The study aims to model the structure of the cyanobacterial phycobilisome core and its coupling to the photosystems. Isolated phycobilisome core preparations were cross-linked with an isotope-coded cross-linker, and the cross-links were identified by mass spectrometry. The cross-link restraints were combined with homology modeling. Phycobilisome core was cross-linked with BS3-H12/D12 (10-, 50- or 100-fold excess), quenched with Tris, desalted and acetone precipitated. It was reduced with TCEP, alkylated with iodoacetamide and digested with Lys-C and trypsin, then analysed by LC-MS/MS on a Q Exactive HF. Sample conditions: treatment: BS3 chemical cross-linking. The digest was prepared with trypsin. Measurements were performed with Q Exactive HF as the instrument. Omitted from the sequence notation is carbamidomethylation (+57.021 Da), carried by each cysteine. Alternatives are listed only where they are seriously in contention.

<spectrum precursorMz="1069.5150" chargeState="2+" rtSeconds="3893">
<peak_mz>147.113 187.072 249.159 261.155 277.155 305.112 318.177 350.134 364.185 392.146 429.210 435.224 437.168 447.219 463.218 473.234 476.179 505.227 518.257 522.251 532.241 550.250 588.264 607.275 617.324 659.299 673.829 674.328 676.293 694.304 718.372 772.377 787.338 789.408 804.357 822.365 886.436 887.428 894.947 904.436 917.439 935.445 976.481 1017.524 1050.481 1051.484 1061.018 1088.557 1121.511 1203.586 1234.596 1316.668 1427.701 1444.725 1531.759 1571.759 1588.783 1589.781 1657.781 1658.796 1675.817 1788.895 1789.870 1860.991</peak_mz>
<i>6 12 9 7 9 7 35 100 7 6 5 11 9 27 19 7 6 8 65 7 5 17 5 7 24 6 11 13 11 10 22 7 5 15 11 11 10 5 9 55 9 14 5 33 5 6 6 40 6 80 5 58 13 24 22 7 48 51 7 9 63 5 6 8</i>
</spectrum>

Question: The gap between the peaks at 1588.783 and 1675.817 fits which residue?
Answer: Spacing 87.034 -> serine (S), residue mass 87.032.

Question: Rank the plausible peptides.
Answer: GEYLSGSQLDALS[Formyl]ATVAEGNK (0.90)

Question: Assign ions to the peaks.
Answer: y(1) (147.113), y(2) (261.155), y(3) (318.177), y(4) (447.219), y(5) (518.257), y(6) (617.324), y(7) (718.372), y(8) (789.408), y(9) (904.436), y(10) (1017.524), y(11) (1088.557), y(12) (1203.586), y(13) (1316.668), y(14) (1444.725), y(15) (1531.759), y(16) (1588.783), y(17) (1675.817), y(18) (1788.895), y(18)^2 (894.947), y(19)^2 (976.481), b(2) (187.072), b(3) (350.134), b(4) (463.218), b(5) (550.250), b(6) (607.275), b(7) (694.304), b(8) (822.365), b(9) (935.445), b(10) (1050.481), b(11) (1121.511), b(12) (1234.596), y(4)-H2O (429.210), y(8)-NH3 (772.377), y(14)-NH3 (1427.701), y(16)-NH3 (1571.759), y(17)-NH3 (1658.796), b(5)-H2O (532.241), b(7)-H2O (676.293), b(8)-H2O (804.357), b(9)-H2O (917.439), a(4) (435.224), a(5) (522.251), int. YL-CO (249.159), int. YL (277.155), int. YLS (364.185), b(10) iso1 (1051.484), y(16) iso1 (1589.781)

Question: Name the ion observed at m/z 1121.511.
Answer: m/z 1121.511, ion b(11), the first 11 residues (GEYLSGSQLDA), charge 1+.

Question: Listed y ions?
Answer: y1, y2, y3, y4, y5, y6, y7, y8, y9, y10, y11, y12, y13, y14, y15, y16, y17, y18 and y19.

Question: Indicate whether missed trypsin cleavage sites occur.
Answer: No site was missed.

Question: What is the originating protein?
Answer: C-phycocyanin beta subunit (cpcB, Q54714), residues 16 to 36.